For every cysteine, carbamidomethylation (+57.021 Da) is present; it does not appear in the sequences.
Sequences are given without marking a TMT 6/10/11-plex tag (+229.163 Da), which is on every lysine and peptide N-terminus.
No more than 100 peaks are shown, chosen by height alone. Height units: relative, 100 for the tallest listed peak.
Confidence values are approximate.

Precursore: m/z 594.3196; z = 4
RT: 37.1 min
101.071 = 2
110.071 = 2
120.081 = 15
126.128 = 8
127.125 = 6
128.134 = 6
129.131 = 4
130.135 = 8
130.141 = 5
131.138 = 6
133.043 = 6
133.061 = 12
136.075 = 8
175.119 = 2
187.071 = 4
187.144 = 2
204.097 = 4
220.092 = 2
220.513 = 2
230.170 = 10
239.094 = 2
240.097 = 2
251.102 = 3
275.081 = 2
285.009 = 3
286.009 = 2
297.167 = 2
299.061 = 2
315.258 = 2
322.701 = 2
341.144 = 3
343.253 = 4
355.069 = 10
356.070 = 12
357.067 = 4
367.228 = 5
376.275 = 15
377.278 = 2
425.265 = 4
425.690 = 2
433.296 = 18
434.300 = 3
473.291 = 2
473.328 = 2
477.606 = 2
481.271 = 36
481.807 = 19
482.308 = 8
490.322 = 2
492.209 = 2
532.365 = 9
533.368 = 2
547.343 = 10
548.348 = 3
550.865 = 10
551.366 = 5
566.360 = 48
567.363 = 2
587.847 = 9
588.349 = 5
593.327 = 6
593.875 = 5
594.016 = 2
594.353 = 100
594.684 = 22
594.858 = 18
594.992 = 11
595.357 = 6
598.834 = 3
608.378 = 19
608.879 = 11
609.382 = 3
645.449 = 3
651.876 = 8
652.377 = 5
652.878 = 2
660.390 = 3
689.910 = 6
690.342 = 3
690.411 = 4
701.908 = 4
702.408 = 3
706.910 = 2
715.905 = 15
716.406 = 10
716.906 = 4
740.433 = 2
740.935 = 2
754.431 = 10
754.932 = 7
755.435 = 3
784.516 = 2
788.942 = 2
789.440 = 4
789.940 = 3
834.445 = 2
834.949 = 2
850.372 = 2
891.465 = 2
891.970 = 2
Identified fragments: y1 at 376.275, y2 at 433.296, y3²⁺ at 297.167, b1 at 343.253, b2 at 490.322, b3 at 547.343, b6²⁺ at 550.865, b7²⁺ at 608.378, b8²⁺ at 689.910, b9²⁺ at 754.431, b10²⁺ at 834.445, b11²⁺ at 891.465, y4-NH3 at 690.342, y5-NH3 at 850.372, y5-NH3²⁺ at 425.690, a1 at 315.258, imm. F at 120.081, imm. C(cam) at 133.043, imm. Y at 136.075, cleaved tag at 230.170, reporter at 126.128, reporter at 127.125, reporter at 128.134, reporter at 129.131, reporter at 130.135, reporter at 130.141, reporter at 131.138, y1 isotope at 377.278, y2 isotope at 434.300, b3 isotope at 548.348, b6²⁺ isotope at 551.366, b7²⁺ isotope at 608.879, b7²⁺ 2nd isotope at 609.382, b8²⁺ isotope at 690.411, b9²⁺ isotope at 754.932, b9²⁺ 2nd isotope at 755.435, b10²⁺ isotope at 834.949, b11²⁺ isotope at 891.970
Matches:
* IFGPVKDYECNCGK (99%)
Mods: only the fixed ones
Calculated mass: 2373.2430 Da
Explained intensity: 33%
Cleavages seen: 11 of 13
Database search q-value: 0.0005
Taxon: Oceanidesulfovibrio marinus
Precursor neutral mass: 2373.249 Da
Residues whose order the peaks leave open: P4-K6

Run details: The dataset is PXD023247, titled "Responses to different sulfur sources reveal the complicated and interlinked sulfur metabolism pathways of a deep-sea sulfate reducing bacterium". The sample material stems from Oceanidesulfovibrio marinus. Peptides were produced with trypsin as the protease. The instrument in this experiment was Q Exactive Plus; ions were fragmented by HCD.